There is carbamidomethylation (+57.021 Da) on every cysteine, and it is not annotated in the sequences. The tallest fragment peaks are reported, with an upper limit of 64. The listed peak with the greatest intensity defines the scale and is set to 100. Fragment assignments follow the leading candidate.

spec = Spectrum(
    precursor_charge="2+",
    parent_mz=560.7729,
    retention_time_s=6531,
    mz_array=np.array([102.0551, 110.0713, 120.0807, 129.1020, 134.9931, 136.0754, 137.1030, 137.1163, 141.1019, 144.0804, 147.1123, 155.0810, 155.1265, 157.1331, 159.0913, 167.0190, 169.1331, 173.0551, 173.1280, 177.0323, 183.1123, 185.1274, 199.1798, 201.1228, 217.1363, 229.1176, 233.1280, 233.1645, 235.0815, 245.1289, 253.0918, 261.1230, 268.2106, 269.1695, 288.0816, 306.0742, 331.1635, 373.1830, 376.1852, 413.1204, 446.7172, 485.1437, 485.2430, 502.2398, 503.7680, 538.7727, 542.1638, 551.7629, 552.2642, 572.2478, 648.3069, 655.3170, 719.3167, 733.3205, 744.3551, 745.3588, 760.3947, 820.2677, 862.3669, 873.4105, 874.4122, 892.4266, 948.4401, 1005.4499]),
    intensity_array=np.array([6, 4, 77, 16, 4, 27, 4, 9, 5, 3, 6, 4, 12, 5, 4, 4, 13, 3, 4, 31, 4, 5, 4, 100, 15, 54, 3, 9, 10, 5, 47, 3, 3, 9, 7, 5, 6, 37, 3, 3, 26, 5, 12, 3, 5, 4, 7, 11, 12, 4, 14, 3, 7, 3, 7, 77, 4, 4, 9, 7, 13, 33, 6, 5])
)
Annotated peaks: y4 485.2430, y5 648.3069, y6 745.3588, y6++ 373.1830, y7 892.4266, y7++ 446.7172, b2 229.1176, b3 376.1852, y1-H2O 102.0551, y7-H2O 874.4122, a2 201.1228, prec-H2O++ 551.7629, prec-NH3++ 552.2642, int FP-CO 217.1363, int FP 245.1289, H immonium 110.0713, F immonium 120.0807, Y immonium 136.0754
Best candidate: N(deam)IFPYHEVT 75%

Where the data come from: The specimen is from Homo sapiens. The sample: material: cells; strain: 143B.TK- and its rho0 derivative (mixed); method: SILAC labelling, Q Exactive; silac mix: rho0 cells versus parental 143B.TK- cells; fraction: pH 6. Fragmented by HCD.